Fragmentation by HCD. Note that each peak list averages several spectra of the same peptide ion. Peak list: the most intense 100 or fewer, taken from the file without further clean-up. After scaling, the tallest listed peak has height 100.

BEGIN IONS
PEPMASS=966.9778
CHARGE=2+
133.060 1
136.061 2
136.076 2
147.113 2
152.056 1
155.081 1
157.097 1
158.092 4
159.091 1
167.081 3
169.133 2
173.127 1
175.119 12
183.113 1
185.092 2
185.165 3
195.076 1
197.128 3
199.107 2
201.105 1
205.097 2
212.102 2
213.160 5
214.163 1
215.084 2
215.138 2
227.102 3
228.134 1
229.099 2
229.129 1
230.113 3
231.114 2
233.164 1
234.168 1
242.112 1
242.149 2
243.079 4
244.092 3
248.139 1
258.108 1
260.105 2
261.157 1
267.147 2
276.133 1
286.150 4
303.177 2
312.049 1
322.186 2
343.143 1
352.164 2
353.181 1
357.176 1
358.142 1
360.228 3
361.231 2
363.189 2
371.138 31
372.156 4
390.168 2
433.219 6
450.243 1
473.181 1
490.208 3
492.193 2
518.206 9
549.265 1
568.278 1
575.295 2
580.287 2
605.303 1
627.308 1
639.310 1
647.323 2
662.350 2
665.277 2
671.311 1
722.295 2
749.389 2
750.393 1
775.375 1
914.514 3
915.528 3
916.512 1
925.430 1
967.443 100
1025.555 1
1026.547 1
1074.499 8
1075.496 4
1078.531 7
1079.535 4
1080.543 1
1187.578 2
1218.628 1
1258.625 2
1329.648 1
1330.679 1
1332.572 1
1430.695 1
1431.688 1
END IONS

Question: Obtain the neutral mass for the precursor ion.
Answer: Taking the proton mass 1.00728 off the m/z and then multiplying by 2 gives 1931.941 Da.

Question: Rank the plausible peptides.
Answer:
1) ELM[+15.9949]ITAALPGSGEWGTQR - 99%

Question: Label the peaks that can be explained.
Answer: {"175.12": "y1", "303.18": "y2", "647.32": "y5", "1074.50": "y10", "1187.58": "y11", "1258.63": "y12", "1329.65": "y13", "1430.70": "y14", "390.17": "b3", "158.09": "y1-NH3", "286.15": "y2-NH3", "372.16": "b3-H2O", "215.14": "a2", "242.11": "internal PGS", "159.09": "Imm-W", "1075.50": "y10 M+1", "1431.69": "y14 M+1"}

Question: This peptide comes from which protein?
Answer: tRNA pseudouridine synthase D (truD, Q57261), residues 252 to 269.